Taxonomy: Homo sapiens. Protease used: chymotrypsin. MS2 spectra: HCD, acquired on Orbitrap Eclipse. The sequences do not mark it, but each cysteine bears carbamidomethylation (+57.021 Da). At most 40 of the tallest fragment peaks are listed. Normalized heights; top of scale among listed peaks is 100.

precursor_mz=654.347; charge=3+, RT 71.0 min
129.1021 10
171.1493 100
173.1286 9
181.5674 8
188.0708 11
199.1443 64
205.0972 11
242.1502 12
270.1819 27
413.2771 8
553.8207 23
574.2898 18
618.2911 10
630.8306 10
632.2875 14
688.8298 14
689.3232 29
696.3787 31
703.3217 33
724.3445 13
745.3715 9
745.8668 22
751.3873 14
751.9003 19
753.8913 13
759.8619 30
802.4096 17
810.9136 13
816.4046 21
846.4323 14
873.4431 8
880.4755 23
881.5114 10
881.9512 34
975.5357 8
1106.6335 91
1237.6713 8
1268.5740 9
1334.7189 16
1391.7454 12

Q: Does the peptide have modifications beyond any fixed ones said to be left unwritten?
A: Nope.

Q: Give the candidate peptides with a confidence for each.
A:
1. VVAANDGPMPQTREHLLL, firm

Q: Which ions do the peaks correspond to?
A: 1106.6335 = y9 | 553.8207 = y9++ | 1237.6713 = y10 | 1334.7189 = y11 | 1391.7454 = y12 | 696.3787 = y12++ | 753.8913 = y13++ | 810.9136 = y14++ | 846.4323 = y15++ | 881.9512 = y16++ | 199.1443 = b2 | 270.1819 = b3 | 745.3715 = y13-NH3++ | 873.4431 = y16-NH3++ | 171.1493 = a2 | 242.1502 = internal-VAA

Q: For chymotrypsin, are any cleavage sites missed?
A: 2 left uncut: after L16 and L17.

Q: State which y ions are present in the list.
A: y9, y10, y11, y12, y13, y14, y15 and y16.

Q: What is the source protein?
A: Elongation factor Tu, mitochondrial (TUFM, P49411), residues 153 to 170.